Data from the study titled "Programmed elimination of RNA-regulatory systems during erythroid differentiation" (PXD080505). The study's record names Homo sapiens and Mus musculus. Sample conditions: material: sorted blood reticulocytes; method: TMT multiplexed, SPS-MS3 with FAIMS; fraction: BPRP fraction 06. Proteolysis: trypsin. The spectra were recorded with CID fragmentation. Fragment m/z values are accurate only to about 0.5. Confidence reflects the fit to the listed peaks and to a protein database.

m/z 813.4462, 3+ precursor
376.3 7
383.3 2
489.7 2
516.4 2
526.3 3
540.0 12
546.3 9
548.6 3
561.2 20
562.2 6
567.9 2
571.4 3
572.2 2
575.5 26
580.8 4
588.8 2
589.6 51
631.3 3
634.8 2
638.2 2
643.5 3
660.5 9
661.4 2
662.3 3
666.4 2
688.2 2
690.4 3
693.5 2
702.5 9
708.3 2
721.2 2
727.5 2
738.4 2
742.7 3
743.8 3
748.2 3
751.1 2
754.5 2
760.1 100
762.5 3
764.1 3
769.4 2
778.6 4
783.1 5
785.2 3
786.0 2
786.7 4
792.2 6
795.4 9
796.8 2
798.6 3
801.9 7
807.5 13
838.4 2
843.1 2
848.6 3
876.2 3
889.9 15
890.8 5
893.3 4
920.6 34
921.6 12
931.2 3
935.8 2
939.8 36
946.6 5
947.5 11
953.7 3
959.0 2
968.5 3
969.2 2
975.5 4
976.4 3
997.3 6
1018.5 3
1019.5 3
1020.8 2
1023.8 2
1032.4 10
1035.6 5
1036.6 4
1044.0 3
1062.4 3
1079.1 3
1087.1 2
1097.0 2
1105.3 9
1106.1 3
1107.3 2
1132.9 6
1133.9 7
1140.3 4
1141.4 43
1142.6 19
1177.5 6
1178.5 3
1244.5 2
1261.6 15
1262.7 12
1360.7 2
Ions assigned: y1+ +K[TMT6plex] = 376.3, y3+ +GL = 546.3, y4+ +N = 660.5, y5+ +F = 807.5, y6+ +L = 920.6, y7+ +D = 1035.6, y9+ +PE = 1261.6, y12++ +C[Carbamidomethyl]K[TMT6plex]V = 939.8, b3+ +[TMT6plex]-SED = 561.2, b5++ +C[Carbamidomethyl]K[TMT6plex] = 540.0, b6++ +V = 589.6, b8++ +PE = 702.5, b9++ +D = 760.1, b11++ +LF = 889.9, b12++ +N = 947.5, b13++ +G = 975.5, b14++ +L = 1032.4, b3+ iso1 = 562.2, y4+ iso1 = 661.4, y6+ iso1 = 921.6, y9+ iso1 = 1262.7
Peptide: [TMT6plex]-SEDC[Carbamidomethyl]K[TMT6plex]VPEDLFNGLK[TMT6plex] (confidence 99%)
Calculated monoisotopic mass: 2437.3131 Da
Matched intensity: 54%
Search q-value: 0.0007
Neutral mass: 2437.317 Da
Order not shown by the fragments: S1-D3, C4-K5, P7-E8